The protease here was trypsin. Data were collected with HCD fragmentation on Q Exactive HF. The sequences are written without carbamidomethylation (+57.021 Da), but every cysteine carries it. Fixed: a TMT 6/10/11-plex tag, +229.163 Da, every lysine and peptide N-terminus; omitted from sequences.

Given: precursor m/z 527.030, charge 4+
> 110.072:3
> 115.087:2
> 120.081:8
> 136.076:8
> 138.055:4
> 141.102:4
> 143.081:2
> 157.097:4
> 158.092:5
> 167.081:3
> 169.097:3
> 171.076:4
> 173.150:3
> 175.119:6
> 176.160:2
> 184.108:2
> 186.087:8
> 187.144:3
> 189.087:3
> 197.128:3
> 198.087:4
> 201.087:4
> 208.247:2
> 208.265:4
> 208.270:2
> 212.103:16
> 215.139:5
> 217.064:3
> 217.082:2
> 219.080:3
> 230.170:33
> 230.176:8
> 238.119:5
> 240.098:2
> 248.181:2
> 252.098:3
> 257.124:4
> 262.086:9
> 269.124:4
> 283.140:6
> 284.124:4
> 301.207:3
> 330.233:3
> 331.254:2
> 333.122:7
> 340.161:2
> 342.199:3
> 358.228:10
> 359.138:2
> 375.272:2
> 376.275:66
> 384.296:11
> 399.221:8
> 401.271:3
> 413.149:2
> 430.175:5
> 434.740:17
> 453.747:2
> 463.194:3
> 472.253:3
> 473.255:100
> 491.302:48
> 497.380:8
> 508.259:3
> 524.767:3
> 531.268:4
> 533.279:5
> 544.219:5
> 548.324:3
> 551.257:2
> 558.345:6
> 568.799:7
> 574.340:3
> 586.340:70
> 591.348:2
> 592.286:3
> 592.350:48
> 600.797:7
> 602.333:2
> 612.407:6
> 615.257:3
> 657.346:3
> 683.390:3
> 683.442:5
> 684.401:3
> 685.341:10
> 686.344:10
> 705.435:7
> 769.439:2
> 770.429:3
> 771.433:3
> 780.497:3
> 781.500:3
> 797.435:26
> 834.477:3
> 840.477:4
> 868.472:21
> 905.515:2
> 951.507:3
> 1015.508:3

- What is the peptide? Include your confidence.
  QDLPNAM[Oxidation]NAAEITDK - confident

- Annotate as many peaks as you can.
  473.255 b2; 586.340 b3; 376.275 y1; 592.350 y3; 491.302 y2; 230.170 tag ion; 797.435 b5; 868.472 b6; 212.103 internal PN; 358.228 b1; 262.086 internal M[Oxidation]N; 186.087 internal NA; 705.435 y4; 333.122 internal NAM[Oxidation]; 283.140 internal PNA; 558.345 a3; 544.219 internal PNAM[Oxidation]N; 430.175 internal PNAM[Oxidation]; 158.092 internal NA-CO; 215.139 internal IT; 201.087 internal AE; 840.477 a6; 257.124 internal NAA; 834.477 y5; 187.144 internal IT-CO; 330.233 a1; 683.390 b4; 219.080 internal AM[Oxidation]; 189.087 internal TD-CO; 574.340 y3-H2O; 615.257 internal PNAM[Oxidation]NA; 197.128 internal IT-H2O; 1015.508 b7; 951.507 b7-CH4SO; 905.515 y6; 769.439 a5; 184.108 internal PN-CO; 115.087 internal AA-CO; 217.082 internal TD; 143.081 internal AA